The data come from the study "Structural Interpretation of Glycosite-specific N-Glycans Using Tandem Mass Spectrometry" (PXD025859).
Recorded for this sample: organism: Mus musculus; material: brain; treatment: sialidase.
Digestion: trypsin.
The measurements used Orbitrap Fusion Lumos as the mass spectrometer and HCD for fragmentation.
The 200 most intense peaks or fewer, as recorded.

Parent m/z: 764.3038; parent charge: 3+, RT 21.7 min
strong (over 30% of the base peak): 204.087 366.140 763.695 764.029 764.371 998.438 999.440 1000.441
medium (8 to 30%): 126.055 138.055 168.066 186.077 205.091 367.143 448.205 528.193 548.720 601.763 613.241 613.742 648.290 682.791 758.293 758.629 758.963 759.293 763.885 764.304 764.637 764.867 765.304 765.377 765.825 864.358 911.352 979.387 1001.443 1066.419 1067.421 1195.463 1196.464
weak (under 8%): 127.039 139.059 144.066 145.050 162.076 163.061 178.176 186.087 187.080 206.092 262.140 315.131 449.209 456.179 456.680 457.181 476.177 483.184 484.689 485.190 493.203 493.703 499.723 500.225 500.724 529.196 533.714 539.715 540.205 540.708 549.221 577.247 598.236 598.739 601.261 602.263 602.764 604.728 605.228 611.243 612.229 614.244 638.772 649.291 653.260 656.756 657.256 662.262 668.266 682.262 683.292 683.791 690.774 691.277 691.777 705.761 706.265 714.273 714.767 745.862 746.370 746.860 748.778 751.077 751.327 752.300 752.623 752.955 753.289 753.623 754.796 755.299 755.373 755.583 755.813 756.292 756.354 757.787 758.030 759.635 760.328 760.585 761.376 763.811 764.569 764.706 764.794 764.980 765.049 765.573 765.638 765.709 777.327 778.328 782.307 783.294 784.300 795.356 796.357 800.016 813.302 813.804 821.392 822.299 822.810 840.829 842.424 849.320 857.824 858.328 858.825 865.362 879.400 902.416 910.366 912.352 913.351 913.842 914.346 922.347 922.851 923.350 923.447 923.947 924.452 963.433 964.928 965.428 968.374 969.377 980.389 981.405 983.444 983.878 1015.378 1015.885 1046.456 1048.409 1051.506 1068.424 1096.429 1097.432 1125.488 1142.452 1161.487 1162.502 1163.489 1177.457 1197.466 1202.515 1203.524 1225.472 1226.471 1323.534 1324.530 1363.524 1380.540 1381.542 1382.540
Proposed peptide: R[Deamidated]SSSGSTDSEESTDSEEEDGAK (less likely); R[Deamidated]SSSGSTDSEETSDSEEEDGAK (less likely)
The peaks leave doubt about the order of one residue pair.
Matched peaks (first sequence): 758.293 precursor-H2O^3, 758.629 precursor-H2O^3 M+1, 758.963 precursor-H2O^3 M+2, 764.304 precursor^3, 979.387 y9, 864.358 y8, 764.637 precursor^3 M+1, 648.290 y6, 759.293 precursor-H2O^3 M+3, 980.389 y9 M+1, 777.327 y7, 656.756 b13^2, 865.362 y8 M+1, 757.787 b15^2, 822.299 b16^2, 813.302 b16-H2O^2, 714.273 b14^2, 813.804 b16-H2O^2 M+1, 649.291 y6 M+1, 1015.378 y20-NH3^2, 1015.885 y20-NH3^2 M+1, 778.328 y7 M+1, 657.256 b13^2 M+1, 849.320 b9-NH3, 705.761 b14-NH3^2, 315.131 b3-NH3, 748.778 b15-H2O^2, 706.265 b14-NH3^2 M+1